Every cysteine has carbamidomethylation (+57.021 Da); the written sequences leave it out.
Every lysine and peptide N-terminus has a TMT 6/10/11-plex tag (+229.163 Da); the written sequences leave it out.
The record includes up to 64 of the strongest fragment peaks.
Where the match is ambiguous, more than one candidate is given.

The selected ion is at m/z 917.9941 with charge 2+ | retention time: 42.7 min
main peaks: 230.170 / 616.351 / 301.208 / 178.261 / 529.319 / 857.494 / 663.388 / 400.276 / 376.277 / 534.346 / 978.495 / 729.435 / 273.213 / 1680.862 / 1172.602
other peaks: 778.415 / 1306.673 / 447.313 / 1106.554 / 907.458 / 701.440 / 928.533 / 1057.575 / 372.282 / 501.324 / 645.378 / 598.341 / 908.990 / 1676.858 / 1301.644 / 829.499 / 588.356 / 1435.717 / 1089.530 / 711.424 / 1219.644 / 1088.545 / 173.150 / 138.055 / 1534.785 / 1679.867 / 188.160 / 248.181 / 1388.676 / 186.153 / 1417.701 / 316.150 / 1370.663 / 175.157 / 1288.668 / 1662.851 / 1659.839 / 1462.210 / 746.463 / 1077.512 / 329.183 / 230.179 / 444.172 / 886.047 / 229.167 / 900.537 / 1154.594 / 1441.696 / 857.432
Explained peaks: 376.277 (y1 +K), 447.313 (y2 +A), 534.346 (y3 +S), 663.388 (y4 +E), 778.415 (y5 +D), 907.458 (y6 +E), 978.495 (y7 +A), 1106.554 (y8 +Q), 1219.644 (y9 +I), 1306.673 (y10 +S), 1435.717 (y11 +E), 1534.785 (y12 +V), 301.208 (b1 +A), 400.276 (b2 +V), 529.319 (b3 +E), 616.351 (b4 +S), 729.435 (b5 +I), 857.494 (b6 +Q), 928.533 (b7 +A), 1057.575 (b8 +E), 1172.602 (b9 +D), 1301.644 (b10 +E), 1388.676 (b11 +S), 645.378 (y4-H2O), 1088.545 (y8-H2O), 1089.530 (y8-NH3), 1288.668 (y10-H2O), 1417.701 (y11-H2O), 598.341 (b4-H2O), 711.424 (b5-H2O), 1154.594 (b9-H2O), 1370.663 (b11-H2O), 1441.696 (b12-H2O), 273.213 (a1), 372.282 (a2), 501.324 (a3), 588.356 (a4), 701.440 (a5), 829.499 (a6), 900.537 (a7), 908.990 (prec-H2O++), 316.150 (internal VES), 329.183 (internal SIQ), 444.172 (internal QAED), 230.170 (intact tag)
Best hit: AVESIQAEDESAK
How sure: 0.99
Molecular formula: C72[13C]8H133N17[15N]2O29
Error: +0.6 ppm
Intensity explained: 84%
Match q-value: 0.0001
Source protein: E3 ubiquitin-protein transferase MAEA (Maea, A0A8C2LAA9)
Observed mass: 1833.974 Da

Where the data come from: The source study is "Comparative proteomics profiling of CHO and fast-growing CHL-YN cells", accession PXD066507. Sampled organism(s): Cricetulus griseus. Experimental condition: tmt channels: CHO-K1-IgG cells, CHL-YN-IgG cells, lung tissue (triplicates); fraction: 24. Protease: trypsin. Tandem mass spectra were obtained on Orbitrap Fusion Lumos by means of HCD fragmentation.